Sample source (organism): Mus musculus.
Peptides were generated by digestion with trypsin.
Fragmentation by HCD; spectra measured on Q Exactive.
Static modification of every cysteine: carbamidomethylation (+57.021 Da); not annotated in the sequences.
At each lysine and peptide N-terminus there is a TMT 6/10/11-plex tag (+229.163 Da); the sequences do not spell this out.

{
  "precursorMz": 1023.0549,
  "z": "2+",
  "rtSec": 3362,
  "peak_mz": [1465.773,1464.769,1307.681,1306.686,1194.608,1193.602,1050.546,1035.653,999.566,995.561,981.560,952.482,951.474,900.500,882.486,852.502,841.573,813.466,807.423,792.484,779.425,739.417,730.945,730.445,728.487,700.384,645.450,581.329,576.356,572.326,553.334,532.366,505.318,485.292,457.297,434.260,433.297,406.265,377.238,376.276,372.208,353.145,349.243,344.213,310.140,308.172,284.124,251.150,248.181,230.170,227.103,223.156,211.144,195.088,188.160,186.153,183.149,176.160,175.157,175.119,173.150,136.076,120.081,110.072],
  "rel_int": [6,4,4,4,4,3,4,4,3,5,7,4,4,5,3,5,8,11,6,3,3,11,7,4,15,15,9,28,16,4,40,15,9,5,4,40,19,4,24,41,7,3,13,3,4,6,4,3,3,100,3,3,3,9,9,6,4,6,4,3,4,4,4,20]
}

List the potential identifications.
FGFPEGSVE[+14.0157]LYAEK
Confidence: 0.90
Next best: none found

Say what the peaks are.
mz,ion
376.276,y1 +K
505.318,y2 +E
576.356,y3 +A
739.417,y4 +Y
852.502,y5 +L
995.561,y6 +E[+14.0157]
1464.769,y11
377.238,b1 +F
434.260,b2 +G
581.329,b3 +F
807.423,b5 +PE
951.474,b7 +GS
1050.546,b8 +V
1193.602,b9 +E[+14.0157]
1306.686,b10 +L
349.243,a1
406.265,a2
553.334,a3
779.425,a5
227.103,int PE
284.124,int PEG
120.081,Imm-F
136.076,Imm-Y
230.170,whole tag
952.482,b7 13C
1194.608,b9 13C
1307.681,b10 13C
1465.773,y11 13C

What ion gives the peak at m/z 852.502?
Identity of m/z 852.502: y5 - the last 5 residues (LYAEK), charge 1+.

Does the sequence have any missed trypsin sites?
The peptide contains none.